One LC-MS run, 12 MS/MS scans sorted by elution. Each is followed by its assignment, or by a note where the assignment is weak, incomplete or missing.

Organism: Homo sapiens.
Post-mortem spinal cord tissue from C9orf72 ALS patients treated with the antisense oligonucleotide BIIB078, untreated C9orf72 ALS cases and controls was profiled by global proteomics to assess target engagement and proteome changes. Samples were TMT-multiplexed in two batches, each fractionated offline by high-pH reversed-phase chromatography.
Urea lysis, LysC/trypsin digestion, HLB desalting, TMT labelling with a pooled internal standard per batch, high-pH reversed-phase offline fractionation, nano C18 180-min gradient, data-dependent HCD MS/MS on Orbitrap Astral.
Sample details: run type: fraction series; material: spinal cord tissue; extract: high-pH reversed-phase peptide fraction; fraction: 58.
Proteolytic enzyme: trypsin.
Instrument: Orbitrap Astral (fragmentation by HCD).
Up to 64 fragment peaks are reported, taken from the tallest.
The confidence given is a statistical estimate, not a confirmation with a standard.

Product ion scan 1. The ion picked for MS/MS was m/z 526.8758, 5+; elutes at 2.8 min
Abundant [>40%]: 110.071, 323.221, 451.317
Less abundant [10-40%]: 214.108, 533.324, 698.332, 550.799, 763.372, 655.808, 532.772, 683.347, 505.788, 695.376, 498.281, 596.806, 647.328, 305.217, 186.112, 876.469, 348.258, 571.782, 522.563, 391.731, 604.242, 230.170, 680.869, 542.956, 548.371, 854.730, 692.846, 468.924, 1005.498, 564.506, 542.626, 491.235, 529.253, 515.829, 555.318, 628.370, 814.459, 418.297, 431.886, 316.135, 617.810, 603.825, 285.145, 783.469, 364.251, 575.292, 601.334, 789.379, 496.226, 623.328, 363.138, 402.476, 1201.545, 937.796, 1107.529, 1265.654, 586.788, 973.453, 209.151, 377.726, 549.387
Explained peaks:
  451.317 y(1) +K(+304.21)
  391.731 y(4)(2+) +HGH
  505.788 y(6)(2+) +LD
  555.318 y(7)(2+) +V
  680.869 y(10)(2+) +GGH
  542.626 y(12)(3+) +HQ
  623.328 y(14)(3+) +LE
  418.297 b(1) +(+304.21)-L
  533.324 b(2) +D
  763.372 b(4) +DD
  876.469 b(5) +L
  1005.498 b(6) +E
  571.782 b(7)(2+) +H
  628.370 y(3)-NH3
  655.808 b(9)-NH3(2+)
  110.071 Imm-H
  542.956 y(12)(3+) 13C
Best hit: (+304.21)-LDDDLEHQGGHVLDHGHK(+304.21)
Certainty: 99%
Modifications: a TMTpro tag on the N-terminus and a TMTpro tag on K18
Error: -2.6 ppm
Explained intensity: 34%
Species: Homo sapiens

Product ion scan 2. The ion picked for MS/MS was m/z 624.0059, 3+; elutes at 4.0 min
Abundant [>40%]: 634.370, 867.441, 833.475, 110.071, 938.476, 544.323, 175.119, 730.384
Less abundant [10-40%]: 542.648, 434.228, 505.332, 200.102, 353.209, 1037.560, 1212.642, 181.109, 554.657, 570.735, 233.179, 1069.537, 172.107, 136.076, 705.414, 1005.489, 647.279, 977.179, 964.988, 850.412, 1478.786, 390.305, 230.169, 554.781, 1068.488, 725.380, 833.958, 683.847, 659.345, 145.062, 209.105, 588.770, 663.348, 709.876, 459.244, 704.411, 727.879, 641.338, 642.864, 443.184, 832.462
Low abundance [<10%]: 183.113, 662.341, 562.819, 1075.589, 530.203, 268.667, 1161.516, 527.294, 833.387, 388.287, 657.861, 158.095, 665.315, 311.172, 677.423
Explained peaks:
  175.119 y(1) +R
  544.323 y(4) +QQL
  659.345 y(5) +D
  730.384 y(6) +A
  867.441 y(7) +H
  434.228 y(7)(2+)
  938.476 y(8) +A
  1037.560 y(9) +V
  1478.786 y(13)
  505.332 b(2) +(+304.21)-SL
  634.370 b(3) +E
  705.414 b(4) +A
  833.475 b(5) +Q
  727.879 b(11)(2+)
  158.095 y(1)-NH3
  527.294 y(4)-NH3
  641.338 y(5)-H2O
  850.412 y(7)-NH3
  172.107 int. AQ-CO
  181.109 int. AH-CO
  200.102 int. AQ
  209.105 int. AH
  110.071 Imm-H
Best hit: (+304.21)-SLEAQVAHADQQLR
Certainty: 99%
Modifications: a TMTpro tag on the N-terminus
Error: -3.8 ppm
Explained intensity: 58%
Species: Homo sapiens

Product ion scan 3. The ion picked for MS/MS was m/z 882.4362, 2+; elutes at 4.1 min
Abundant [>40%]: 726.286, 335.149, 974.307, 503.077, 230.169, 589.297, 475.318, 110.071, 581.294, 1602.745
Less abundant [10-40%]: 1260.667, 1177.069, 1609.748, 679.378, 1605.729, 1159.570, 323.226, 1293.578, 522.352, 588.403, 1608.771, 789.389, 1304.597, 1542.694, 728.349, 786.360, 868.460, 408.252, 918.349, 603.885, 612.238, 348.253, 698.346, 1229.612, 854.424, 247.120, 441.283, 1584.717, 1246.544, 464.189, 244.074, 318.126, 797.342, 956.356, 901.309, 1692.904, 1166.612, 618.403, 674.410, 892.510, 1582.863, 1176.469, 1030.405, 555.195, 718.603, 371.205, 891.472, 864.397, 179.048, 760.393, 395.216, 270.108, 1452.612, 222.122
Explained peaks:
  335.149 y(2) +C(+57.02)R
  464.189 y(3) +E
  726.286 y(5) +FD
  1176.469 y(9)
  475.318 b(2) +(+304.21)-AV
  588.403 b(3) +I
  318.126 y(2)-NH3
  348.253 a(1)
  612.238 int. PHDFD
  110.071 Imm-H
Best hit: (+304.21)-AVITPHDFDEC(+57.02)R
Certainty: 90%
Modifications: a TMTpro tag on the N-terminus and carbamidomethylation on C11
Error: -3.1 ppm
Explained intensity: 22%
Species: Homo sapiens

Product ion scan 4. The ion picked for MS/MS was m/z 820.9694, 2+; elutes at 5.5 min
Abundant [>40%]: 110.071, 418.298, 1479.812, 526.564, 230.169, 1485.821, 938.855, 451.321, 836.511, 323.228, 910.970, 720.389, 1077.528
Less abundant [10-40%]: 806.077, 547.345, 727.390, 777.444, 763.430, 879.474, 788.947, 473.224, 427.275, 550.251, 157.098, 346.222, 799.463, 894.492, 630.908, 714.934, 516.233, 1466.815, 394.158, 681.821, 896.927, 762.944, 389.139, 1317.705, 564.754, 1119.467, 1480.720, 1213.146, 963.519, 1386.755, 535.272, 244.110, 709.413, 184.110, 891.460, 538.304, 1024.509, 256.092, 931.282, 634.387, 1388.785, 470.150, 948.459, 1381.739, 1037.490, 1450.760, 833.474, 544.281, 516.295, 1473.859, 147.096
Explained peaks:
  451.321 y(1) +K(+304.21)
  836.511 y(5)
  418.298 b(1) +(+304.21)-L
  547.345 b(2) +E
  1077.528 b(7)
Best hit: (+304.21)-LEEEGQSLK(+304.21)
Certainty: 90%
Modifications: a TMTpro tag on the N-terminus and a TMTpro tag on K9
Error: -2.2 ppm
Explained intensity: 13%
Species: Homo sapiens

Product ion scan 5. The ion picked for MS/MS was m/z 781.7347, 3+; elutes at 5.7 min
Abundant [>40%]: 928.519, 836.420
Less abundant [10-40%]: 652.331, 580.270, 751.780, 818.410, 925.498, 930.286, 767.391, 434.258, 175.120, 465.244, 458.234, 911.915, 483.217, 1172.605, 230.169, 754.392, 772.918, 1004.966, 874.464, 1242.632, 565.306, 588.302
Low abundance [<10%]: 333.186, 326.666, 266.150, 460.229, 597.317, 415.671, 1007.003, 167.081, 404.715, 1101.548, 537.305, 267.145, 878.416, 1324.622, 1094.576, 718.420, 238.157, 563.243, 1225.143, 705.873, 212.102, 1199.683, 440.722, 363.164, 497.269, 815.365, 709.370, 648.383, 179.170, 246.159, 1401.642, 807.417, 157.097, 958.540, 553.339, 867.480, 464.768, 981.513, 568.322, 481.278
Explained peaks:
  175.120 y(1) +R
  246.159 y(2) +A
  333.186 y(3) +S
  928.519 y(10)
  464.768 y(10)(2+)
  1242.632 y(13) +AQD
  705.873 y(15)(2+) +PA
  754.392 y(16)(2+) +P
  434.258 b(1) +(+304.21)-E
  565.306 b(2) +M
  652.331 b(3) +S
  836.420 b(5) +PS
  1101.548 b(8) +PPA
  1172.605 b(9) +A
  818.410 b(5)-H2O
  537.305 a(2)
  212.102 int. PGG
  266.150 int. PPA
  465.244 int. PPAAQ
  580.270 int. PPAAQD
Best hit: (+304.21)-EMSPSPPAAQDPGGTALVSAR
Certainty: 99%
Modifications: a TMTpro tag on the N-terminus
Error: -1.6 ppm
Explained intensity: 50%
Species: Homo sapiens

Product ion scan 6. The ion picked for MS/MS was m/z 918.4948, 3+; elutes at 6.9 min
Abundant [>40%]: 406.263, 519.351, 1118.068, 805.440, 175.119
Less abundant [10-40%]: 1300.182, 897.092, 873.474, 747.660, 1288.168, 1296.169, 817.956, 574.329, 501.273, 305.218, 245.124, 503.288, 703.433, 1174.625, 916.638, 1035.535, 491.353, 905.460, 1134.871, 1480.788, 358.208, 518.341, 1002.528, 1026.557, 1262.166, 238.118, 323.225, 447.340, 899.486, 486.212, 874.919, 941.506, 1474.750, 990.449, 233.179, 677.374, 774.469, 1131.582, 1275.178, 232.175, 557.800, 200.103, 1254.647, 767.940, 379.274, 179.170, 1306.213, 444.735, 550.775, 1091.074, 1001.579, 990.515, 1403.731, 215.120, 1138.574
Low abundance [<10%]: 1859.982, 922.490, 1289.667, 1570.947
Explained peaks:
  175.119 y(1) +R
  503.288 y(4) +QIS
  574.329 y(5) +A
  873.474 y(8) +GLE
  1002.528 y(9) +E
  1131.582 y(10) +E
  817.956 y(12)(2+) +AK(+304.21)
  990.515 y(15)(2+) +TED
  1118.068 y(18)(2+) +PSA
  1174.625 y(19)(2+) +L
  406.263 b(1) +(+304.21)-T
  519.351 b(2) +L
  703.433 b(4) +PS
  774.469 b(5) +A
  245.124 y(2)-NH3
  358.208 y(3)-NH3
  491.353 a(2)
  200.103 int. AQ
Best hit: (+304.21)-TLPSATEDAK(+304.21)EEGLEAQISR
Certainty: 99%
Modifications: a TMTpro tag on the N-terminus and a TMTpro tag on K10
Error: -4.1 ppm
Explained intensity: 42%
Species: Homo sapiens

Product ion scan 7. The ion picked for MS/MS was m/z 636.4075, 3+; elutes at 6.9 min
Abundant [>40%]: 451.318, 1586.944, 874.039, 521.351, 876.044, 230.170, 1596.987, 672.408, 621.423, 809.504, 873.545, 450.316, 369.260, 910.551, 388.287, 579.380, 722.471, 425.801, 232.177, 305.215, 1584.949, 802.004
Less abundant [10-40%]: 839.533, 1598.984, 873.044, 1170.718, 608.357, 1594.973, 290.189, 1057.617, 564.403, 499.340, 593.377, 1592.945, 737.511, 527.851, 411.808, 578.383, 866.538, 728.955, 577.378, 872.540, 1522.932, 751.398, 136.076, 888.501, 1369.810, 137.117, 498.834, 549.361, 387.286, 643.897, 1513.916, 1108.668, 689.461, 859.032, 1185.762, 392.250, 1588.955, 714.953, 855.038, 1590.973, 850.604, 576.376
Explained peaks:
  451.318 y(1) +K(+304.21)
  564.403 y(2) +L
  621.423 y(3) +G
  722.471 y(4) +T
  809.504 y(5) +S
  910.551 y(6) +T
  1057.617 y(7) +F
  1170.718 y(8) +L
  737.511 b(1) +(+304.21)-K(+304.21)
  369.260 b(1)(2+)
  850.604 b(2) +L
  425.801 b(2)(2+)
  499.340 b(3)(2+) +F
  1185.762 b(5) +TS
  593.377 b(5)(2+)
  643.897 b(6)(2+) +T
  672.408 b(7)(2+) +G
  728.955 b(8)(2+) +L
  305.215 tag ion
Best hit: (+304.21)-K(+304.21)LFTSTGLK(+304.21)
Certainty: 99%
Modifications: a TMTpro tag on the N-terminus, a TMTpro tag on K1 and a TMTpro tag on K9
Error: -3.5 ppm
Explained intensity: 34%
Species: Homo sapiens

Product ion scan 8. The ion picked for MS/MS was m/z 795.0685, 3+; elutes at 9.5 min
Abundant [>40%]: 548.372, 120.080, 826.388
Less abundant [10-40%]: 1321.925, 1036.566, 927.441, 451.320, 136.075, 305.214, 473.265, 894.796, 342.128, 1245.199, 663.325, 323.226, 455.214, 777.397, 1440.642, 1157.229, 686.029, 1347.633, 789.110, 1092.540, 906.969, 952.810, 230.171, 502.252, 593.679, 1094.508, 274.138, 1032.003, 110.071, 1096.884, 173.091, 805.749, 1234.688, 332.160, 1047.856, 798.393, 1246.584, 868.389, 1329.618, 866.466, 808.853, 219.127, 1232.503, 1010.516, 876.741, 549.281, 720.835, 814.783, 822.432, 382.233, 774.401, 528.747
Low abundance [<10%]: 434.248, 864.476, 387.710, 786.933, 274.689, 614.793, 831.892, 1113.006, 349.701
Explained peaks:
  451.320 y(1) +K(+304.21)
  548.372 y(2) +P
  274.689 y(2)(2+)
  1036.566 y(6)
  434.248 b(1) +(+304.21)-E
  549.281 b(2) +D
  663.325 b(4) +GG
  826.388 b(5) +Y
  927.441 b(6) +T
  1246.584 b(9) +FTA
  1347.633 b(10) +T
  1329.618 b(10)-H2O
  798.393 a(5)
  274.138 int. TAT
  342.128 int. PED
  120.080 Imm-F
  136.075 Imm-Y
  305.214 tag ion
Best hit: (+304.21)-EDGGYTFTATPEDFPK(+304.21)
Certainty: 99%
Modifications: a TMTpro tag on the N-terminus and a TMTpro tag on K16
Error: -1.7 ppm
Explained intensity: 44%
Species: Homo sapiens

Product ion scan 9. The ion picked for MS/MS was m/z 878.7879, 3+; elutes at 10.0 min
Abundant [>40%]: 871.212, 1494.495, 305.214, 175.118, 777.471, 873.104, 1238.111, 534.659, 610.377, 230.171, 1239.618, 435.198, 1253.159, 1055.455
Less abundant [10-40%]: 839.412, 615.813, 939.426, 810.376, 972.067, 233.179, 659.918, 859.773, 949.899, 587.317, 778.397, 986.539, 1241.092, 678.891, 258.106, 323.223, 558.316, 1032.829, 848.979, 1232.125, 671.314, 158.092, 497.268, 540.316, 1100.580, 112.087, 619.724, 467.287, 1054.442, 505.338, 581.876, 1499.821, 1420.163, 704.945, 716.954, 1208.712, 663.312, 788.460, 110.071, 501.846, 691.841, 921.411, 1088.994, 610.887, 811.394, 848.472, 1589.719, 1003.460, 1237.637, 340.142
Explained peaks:
  175.118 y(1) +R
  435.198 y(3) +ME
  663.312 y(5) +LD
  810.376 y(6) +F
  939.426 y(7) +E
  1054.442 y(8) +D
  505.338 b(2) +(+304.21)-IS
  848.472 b(11)(2+)
  986.539 b(13)(2+) +EF
  1100.580 b(15)(2+) +LD
  158.092 y(1)-NH3
  921.411 y(7)-H2O
  873.104 precursor-NH3(3+)
  258.106 int. GAE
  112.087 Imm-R-NH3
  305.214 tag ion
  848.979 b(11)(2+) 13C
Best hit: (+304.21)-ISGAEGTK(+304.21)LDDEFLDMER
Certainty: 90%
Modifications: a TMTpro tag on the N-terminus and a TMTpro tag on K8
Error: -3.2 ppm
Explained intensity: 29%
Species: Homo sapiens

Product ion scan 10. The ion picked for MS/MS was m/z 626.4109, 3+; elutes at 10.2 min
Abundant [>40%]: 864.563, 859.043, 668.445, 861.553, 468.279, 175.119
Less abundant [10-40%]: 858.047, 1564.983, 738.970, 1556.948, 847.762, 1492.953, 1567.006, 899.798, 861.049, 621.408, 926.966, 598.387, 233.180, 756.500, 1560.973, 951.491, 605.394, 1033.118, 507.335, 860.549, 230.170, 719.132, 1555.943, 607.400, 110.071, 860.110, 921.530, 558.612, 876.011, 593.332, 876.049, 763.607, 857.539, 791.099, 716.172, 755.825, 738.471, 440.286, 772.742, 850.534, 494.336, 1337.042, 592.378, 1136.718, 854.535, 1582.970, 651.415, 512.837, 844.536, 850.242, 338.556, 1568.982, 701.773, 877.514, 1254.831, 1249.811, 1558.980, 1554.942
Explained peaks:
  175.119 y(1) +R
  668.445 y(6)
  864.563 y(8) +PV
  468.279 b(1) +(+304.21)-Y
  507.335 b(3)(2+) +IK(+304.21)
  605.394 b(5)(2+) +PV
  738.970 b(8)(2+) +PGL
  651.415 y(6)-NH3
  440.286 a(1)
  494.336 int. PGLLL
Best hit: (+304.21)-YIK(+304.21)PVPGLLLR
Certainty: 99%
Modifications: a TMTpro tag on the N-terminus and a TMTpro tag on K3
Error: -2.7 ppm
Explained intensity: 24%
Species: Homo sapiens

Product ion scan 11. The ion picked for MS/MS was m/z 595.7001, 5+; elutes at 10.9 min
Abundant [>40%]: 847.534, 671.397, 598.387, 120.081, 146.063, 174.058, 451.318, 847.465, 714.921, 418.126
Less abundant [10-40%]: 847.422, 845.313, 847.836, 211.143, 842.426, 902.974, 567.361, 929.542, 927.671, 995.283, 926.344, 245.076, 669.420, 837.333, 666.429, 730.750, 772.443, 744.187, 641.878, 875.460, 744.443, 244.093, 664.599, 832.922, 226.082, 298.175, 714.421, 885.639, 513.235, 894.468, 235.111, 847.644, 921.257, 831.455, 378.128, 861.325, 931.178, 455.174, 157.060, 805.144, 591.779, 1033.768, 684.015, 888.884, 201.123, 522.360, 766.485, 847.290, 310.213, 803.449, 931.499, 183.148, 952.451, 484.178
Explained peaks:
  451.318 y(1) +K(+304.21)
  598.387 y(2) +F
  669.420 y(3) +A
  766.485 y(4) +P
  671.397 y(9)(2+)
  714.921 y(10)(2+) +S
  902.974 y(14)(2+)
  174.058 b(1) +(+42.01)-M
  418.126 b(3) +ED
  861.325 b(7)
  894.468 y(14)-NH3(2+)
  146.063 a(1)
  298.175 int. SPL
  310.213 int. PLV
  120.081 Imm-F
Best hit: (+42.01)-MEDLDQSPLVSSSDSPPRPQPAFK(+304.21)
Certainty: 90%
Modifications: acetylation on the N-terminus and a TMTpro tag on K24
Error: -2.5 ppm
Explained intensity: 37%
Species: Homo sapiens

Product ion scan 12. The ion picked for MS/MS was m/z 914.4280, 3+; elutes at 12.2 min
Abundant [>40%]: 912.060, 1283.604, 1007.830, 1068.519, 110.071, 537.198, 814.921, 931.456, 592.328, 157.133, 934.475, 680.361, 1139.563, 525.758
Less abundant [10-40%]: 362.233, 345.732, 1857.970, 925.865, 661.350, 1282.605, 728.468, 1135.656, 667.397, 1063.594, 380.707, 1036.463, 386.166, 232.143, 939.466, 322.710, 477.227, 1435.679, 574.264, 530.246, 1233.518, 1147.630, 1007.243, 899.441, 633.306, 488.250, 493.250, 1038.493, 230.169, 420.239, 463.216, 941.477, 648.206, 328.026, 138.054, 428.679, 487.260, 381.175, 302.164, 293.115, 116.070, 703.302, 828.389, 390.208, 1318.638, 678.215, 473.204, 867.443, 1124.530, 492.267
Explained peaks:
  232.143 y(2) +GR
  1282.605 y(12)
  420.239 b(1) +(+304.21)-D
  592.328 b(3) +TA
  939.466 b(6) +SPY
  1068.519 b(7) +E
  828.389 y(15)-H2O(2+)
  661.350 b(4)-H2O
Best hit: (+304.21)-DTASPYEM(+15.99)MLPSEAGFAEYVGR
Certainty: 60%
Alternatives: (+304.21)-DTASPYEMM(+15.99)LPSEAGFAEYVGR (30%)
The peaks do not settle the modification site.
Species: Homo sapiens